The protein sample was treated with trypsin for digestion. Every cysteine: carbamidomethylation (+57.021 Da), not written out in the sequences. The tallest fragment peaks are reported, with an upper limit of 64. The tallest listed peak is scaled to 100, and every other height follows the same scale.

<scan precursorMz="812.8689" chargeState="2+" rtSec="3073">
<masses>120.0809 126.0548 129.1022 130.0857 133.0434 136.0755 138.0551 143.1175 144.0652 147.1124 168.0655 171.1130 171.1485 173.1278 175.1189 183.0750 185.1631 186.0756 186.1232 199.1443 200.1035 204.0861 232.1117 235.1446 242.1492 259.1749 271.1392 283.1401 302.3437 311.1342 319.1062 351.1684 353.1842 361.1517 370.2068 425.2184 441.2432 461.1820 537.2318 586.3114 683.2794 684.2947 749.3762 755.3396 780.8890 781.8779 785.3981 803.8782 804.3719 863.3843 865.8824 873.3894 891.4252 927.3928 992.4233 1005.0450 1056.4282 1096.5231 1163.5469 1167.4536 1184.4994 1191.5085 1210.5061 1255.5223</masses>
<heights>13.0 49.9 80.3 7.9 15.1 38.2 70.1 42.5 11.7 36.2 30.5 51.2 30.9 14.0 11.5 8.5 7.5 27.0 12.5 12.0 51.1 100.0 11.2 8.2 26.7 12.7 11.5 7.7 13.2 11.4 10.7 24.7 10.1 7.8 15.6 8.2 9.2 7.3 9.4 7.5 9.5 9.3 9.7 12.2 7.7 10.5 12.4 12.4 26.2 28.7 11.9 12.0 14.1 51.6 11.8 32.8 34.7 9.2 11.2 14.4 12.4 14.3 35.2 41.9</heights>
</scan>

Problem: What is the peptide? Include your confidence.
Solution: GLAQAQEGDAFADGM[+15.9949]K
Chance of being right: 0.99

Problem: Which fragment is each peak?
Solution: immonium F 120.0809, y1-H2O 129.1022, y1-NH3 130.0857, a2 143.1175, y1 147.1124, b2 171.1130, b3 242.1492, int(AQA) 271.1392, y3 351.1684, b4-NH3 353.1842, b4 370.2068, b5 441.2432, y5 537.2318, y6 684.2947, y7 755.3396, y9-CH4SO 863.3843, y9 927.3928, y10-CH4SO 992.4233, y10 1056.4282, y11-NH3 1167.4536, y12 1255.5223

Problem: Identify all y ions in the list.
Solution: y1, y3, y5, y6, y7, y9, y10 and y12.

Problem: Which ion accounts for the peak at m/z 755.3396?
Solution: The peak at m/z 755.3396 is y7: the last 7 residues (AFADGMK), charge 1+.

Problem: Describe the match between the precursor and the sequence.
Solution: From the calculated m/z, 812.8672, an error of +2.1 ppm follows.